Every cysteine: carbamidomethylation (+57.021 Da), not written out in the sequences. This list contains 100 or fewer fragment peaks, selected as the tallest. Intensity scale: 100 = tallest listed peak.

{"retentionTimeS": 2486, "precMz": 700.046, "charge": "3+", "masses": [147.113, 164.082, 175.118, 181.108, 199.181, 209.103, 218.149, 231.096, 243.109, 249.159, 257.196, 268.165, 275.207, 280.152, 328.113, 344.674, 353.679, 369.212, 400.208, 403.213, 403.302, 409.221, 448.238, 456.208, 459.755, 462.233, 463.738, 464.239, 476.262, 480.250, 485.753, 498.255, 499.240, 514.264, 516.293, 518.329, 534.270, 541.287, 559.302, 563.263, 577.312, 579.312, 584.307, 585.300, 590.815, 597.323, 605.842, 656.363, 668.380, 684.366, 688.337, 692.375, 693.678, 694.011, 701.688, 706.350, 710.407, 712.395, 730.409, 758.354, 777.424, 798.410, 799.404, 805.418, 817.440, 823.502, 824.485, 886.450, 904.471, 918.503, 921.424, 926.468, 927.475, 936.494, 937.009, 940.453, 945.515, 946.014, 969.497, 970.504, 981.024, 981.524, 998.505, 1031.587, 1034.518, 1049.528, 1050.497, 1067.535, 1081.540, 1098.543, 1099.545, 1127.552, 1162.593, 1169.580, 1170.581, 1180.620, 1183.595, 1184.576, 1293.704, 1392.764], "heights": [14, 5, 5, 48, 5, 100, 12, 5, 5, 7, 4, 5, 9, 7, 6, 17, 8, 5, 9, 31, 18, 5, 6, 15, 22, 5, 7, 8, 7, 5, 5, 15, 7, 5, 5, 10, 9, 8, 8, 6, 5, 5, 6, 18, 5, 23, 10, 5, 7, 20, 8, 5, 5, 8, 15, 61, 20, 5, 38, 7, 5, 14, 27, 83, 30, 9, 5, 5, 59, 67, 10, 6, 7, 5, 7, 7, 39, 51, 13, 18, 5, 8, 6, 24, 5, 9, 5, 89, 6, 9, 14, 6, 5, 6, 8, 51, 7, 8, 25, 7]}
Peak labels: 147.113 (y1 +K), 275.207 (y2 +K), 403.302 (y3 +K), 518.329 (y4 +D), 730.409 (y6 +PD), 817.440 (y7 +S), 409.221 (y7^2), 904.471 (y8 +S), 1067.535 (y9 +Y), 534.270 (y9^2), 1180.620 (y10 +I), 590.815 (y10^2), 1293.704 (y11 +I), 1392.764 (y12 +V), 945.515 (y17^2), 981.024 (y18^2 +A), 209.103 (b2 +HA), 476.262 (b5 +PGL), 577.312 (b6 +T), 706.350 (b7 +E), 353.679 (b7^2), 805.418 (b8 +V), 403.213 (b8^2), 918.503 (b9 +I), 459.755 (b9^2), 1031.587 (b10 +I), 516.293 (b10^2), 257.196 (y2-H2O), 712.395 (y6-H2O), 1049.528 (y9-H2O), 559.302 (b6-H2O), 280.152 (b6-H2O^2), 688.337 (b7-H2O), 344.674 (b7-H2O^2), 181.108 (a2), 777.424 (a8), 231.096 (internal TE), 268.165 (internal PGL), 328.113 (internal PDD), 369.212 (internal PGLT), 456.208 (internal PDDK), 498.255 (internal PGLTE), 584.307 (internal PDDKK), 597.323 (internal PGLTEV), 946.014 (y17^2+i), 981.524 (y18^2+i)
First choice: HAPGLTEVIIYSSPDDKKK
Confidence: 99%
Molecular formula: C94H152N24O30; Share of listed intensity explained: 71%; Neutral mass: 2097.116 Da; Stretches of unproven order: P3-L5, P14-D15
Another precursor seems to contribute: ERVEAVNQAEGIVHDTEAK, 3+, precursor 699.02. Ions: 218.149 (y2), 448.238 (y4), 514.264 (b4), 563.263 (y5), 585.300 (b5), 684.366 (b6), 798.410 (b7), 926.468 (b8), 969.497 (y9), 1098.543 (y10), 1169.580 (y11)

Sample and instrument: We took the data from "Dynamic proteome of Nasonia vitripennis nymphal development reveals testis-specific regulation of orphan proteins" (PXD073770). Sample organism: Nasonia vitripennis. Enzyme used for proteolysis: trypsin. MS instrument: Q Exactive HF.